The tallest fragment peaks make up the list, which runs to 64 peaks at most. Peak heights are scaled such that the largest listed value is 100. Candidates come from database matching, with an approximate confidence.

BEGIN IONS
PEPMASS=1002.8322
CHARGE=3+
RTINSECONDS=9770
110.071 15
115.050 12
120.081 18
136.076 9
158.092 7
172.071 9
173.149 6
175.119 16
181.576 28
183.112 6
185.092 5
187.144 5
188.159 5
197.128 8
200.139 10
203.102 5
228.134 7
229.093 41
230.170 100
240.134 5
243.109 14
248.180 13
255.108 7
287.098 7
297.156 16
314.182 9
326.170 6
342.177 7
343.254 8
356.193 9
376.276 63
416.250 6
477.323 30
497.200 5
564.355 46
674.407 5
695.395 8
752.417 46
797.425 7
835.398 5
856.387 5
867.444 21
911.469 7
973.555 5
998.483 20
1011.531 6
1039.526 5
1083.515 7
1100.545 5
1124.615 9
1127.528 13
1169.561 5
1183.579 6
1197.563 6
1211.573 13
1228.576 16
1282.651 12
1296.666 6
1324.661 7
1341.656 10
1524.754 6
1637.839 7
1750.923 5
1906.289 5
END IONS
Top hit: GGNIGDGGGAADRVINQILTEMDGMSTK(tmt)
Certainty: confident, 99%
Also possible: n/a
Mods: a TMT 6/10/11-plex tag on K28
Chemical formula: C120[13C]4H209N36[15N]O45S2
Calculated mass: 3005.4749 Da
Mass error: -0.1 ppm
Matched intensity: 61%
Taxon: Mus musculus
Precursor neutral mass: 3005.475 Da
Residues the ladder does not order: G5-V14, I15-I18
Interpreted peaks:
b2	115.050
internal GN	172.071
internal NI-CO	200.139
internal NI	228.134
b3	229.093
intact tag	230.170
internal NQ	243.109
internal GDGG	287.098
a4	314.182
b4	342.177
internal INQ	356.193
y1	376.276
y2	477.323
b6-NH3	497.200
y3	564.355
y4	695.395
y5	752.417
y6	867.444
y7	998.483
y8	1127.528
a14	1169.561
b14	1197.563
y9	1228.576
y10	1341.656

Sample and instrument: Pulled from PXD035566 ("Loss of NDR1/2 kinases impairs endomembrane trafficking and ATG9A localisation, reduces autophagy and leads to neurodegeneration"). Sample source (organism): Mus musculus. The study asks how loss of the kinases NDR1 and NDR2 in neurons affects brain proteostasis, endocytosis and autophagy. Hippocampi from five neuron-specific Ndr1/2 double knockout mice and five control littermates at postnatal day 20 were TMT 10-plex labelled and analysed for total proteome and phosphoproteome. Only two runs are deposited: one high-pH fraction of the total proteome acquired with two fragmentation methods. Enzyme: trypsin. Instrument: Orbitrap Eclipse, HCD.